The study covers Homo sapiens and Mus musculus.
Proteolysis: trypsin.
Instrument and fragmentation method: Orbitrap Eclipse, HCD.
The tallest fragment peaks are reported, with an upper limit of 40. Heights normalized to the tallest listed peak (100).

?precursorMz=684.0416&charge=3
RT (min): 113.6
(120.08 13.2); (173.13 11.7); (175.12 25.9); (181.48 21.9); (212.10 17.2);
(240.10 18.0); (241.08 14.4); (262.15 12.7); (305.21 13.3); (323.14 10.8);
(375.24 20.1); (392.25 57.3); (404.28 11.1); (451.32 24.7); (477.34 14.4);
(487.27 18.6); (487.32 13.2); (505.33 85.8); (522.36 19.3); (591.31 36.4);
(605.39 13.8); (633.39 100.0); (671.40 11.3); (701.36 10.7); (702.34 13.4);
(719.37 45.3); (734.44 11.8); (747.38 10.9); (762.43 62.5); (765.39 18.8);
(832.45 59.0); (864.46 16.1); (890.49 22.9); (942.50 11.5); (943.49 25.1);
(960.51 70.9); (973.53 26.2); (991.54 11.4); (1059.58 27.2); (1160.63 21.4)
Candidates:
1) [TMTpro]-SLQEQTVQLQSELSR (prob. 99%)
PTMs: a TMTpro tag on the N-terminus | Chemical formula: C80[13C]7H149N23[15N]2O31 | Error: +0.1 ppm | Bonds covered: 13 of 14 | Residues whose order the peaks leave open: S11-E12
Fragment assignments:
| m/z | ion |
|---|---|
| 175.12 | y1 |
| 262.15 | y2 |
| 305.21 | intact tag |
| 375.24 | y3 |
| 392.25 | b1 |
| 477.34 | a2 |
| 487.32 | b2-H2O |
| 505.33 | b2 |
| 591.31 | y5 |
| 605.39 | a3 |
| 633.39 | b3 |
| 701.36 | y6-H2O |
| 702.34 | y6-NH3 |
| 719.37 | y6 |
| 734.44 | a4 |
| 762.43 | b4 |
| 832.45 | y7 |
| 890.49 | b5 |
| 942.50 | y8-H2O |
| 943.49 | y8-NH3 |
| 960.51 | y8 |
| 973.53 | b6-H2O |
| 991.54 | b6 |
| 1059.58 | y9 |
| 1160.63 | y10 |